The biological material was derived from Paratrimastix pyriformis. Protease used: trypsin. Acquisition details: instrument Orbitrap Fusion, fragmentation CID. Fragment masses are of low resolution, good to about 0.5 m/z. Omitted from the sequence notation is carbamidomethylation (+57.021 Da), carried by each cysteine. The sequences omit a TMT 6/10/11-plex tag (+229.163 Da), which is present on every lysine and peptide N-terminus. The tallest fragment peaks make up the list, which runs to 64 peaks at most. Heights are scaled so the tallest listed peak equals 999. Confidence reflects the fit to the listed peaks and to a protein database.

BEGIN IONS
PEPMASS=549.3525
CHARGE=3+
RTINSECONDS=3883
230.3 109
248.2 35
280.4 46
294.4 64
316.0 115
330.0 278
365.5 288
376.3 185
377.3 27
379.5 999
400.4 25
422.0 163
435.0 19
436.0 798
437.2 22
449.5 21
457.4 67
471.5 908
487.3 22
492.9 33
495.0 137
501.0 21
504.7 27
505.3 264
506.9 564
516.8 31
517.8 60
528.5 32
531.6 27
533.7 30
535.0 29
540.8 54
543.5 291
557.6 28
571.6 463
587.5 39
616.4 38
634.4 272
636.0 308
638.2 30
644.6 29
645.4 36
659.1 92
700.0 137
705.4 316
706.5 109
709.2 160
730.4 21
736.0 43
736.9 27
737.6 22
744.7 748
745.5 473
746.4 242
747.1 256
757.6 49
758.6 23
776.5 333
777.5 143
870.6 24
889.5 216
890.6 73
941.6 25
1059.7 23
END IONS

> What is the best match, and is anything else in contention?
1) KAVIAAEEK 99%

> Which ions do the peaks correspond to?
379.5 b3²⁺; 471.5 b5²⁺; 436.0 b4²⁺; 506.9 b6²⁺; 571.6 b7²⁺; 776.5 y5; 705.4 y4; 636.0 b8²⁺; 543.5 precursor-H2O³⁺; 330.0 b2²⁺; 634.4 y3; 505.3 y2; 889.5 y6; 376.3 y1; 777.5 y5 M+1; 495.0 y7²⁺; 706.5 y4 M+1; 890.6 y6 M+1; 294.4 b1²⁺; 757.6 b3; 587.5 b1; 616.4 y3-H2O; 377.3 y1 M+1; 941.6 b5; 870.6 b4; 758.6 b3 M+1; 1059.7 y8; 487.3 y2-H2O

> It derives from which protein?
Phosphatase PAP2 family protein (PAPYR_1976, A0ABQ8UQH2), residues 226 to 234.

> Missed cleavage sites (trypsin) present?
Yes, 1; the enzyme did not cut after K1.

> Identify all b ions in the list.
b1, b2, b3, b4, b5, b6, b7 and b8.